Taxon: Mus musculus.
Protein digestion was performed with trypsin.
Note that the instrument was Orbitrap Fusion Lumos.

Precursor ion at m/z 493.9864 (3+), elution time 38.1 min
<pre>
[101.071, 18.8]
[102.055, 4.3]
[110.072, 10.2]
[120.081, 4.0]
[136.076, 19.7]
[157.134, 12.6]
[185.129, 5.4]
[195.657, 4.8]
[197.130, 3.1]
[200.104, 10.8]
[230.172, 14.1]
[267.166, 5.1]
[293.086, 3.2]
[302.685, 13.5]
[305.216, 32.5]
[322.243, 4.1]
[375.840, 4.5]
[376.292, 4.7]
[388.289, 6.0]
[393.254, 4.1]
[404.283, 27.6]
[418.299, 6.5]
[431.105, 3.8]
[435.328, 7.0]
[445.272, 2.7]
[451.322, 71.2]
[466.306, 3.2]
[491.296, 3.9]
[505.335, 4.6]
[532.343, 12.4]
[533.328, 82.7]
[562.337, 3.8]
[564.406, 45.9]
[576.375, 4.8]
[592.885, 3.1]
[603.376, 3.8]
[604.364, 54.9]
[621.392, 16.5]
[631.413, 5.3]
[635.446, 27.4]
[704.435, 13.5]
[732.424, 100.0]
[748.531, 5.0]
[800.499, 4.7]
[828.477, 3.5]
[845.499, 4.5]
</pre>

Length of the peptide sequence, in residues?
8 residues.

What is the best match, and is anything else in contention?
[TMTpro]-VEAQLALK[TMTpro]
Chance of being right: 0.99
Other contenders: none

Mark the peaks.
y(1)+ 451.322; y(2)+ 564.406; y(3)+ 635.446; y(4)+ 748.531; b(1)+ 404.283; b(2)+ 533.328; b(3)+ 604.364; b(4)+ 732.424; b(5)-NH3+ 828.477; a(1)+ 376.292; a(2)+ 505.335; a(3)+ 576.375; int(LA-CO) 157.134; int(LA) 185.129; int(AQ) 200.104; imm Q 101.071; imm E 102.055; intact tag 305.216

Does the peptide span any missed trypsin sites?
No missed sites.

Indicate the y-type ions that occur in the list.
y1, y2, y3 and y4.

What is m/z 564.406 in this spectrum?
The peak at m/z 564.406 is y(2)+: the last 2 residues (LK), charge 1+.